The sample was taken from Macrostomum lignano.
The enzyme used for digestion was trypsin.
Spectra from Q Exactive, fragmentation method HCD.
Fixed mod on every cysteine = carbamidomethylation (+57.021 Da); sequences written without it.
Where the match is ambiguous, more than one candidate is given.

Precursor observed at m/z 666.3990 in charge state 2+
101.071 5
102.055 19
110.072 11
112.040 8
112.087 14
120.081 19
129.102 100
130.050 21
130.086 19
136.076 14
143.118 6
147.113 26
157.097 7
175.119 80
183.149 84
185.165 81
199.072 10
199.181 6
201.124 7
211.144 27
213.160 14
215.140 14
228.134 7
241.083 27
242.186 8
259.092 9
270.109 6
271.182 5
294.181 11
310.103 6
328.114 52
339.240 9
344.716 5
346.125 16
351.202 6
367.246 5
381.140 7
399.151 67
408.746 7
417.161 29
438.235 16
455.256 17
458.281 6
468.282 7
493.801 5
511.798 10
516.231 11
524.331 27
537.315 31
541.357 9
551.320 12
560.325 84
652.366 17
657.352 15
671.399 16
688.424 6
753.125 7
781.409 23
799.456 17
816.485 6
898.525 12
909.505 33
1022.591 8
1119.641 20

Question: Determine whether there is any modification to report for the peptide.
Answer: Modifications to report: none.

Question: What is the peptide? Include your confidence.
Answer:
1. LVPLKETISGFK (0.99)

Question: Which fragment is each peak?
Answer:
mz,ion
129.10,y(1)-18
560.33,y(10)^2
185.17,a(2)
909.51,y(8)
147.11,y(1)
781.41,y(7)
1119.64,y(10)
102.06,immonium E
120.08,immonium F
130.09,y(1)-17
652.37,y(6)
455.26,y(8)^2
438.24,y(4)
213.16,b(2)
551.32,y(5)
294.18,y(2)
511.80,y(9)^2
339.24,PLK internal
1022.59,y(9)
468.28,PLKE internal
351.20,y(3)

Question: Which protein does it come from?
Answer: ATP synthase subunit beta (A0A1I8GYI9), residues 680 to 691; it is shared, with other genes numbering 5.

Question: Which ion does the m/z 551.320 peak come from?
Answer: For m/z 551.320, the assignment is y(5): the last 5 residues (ISGFK), charge 1+.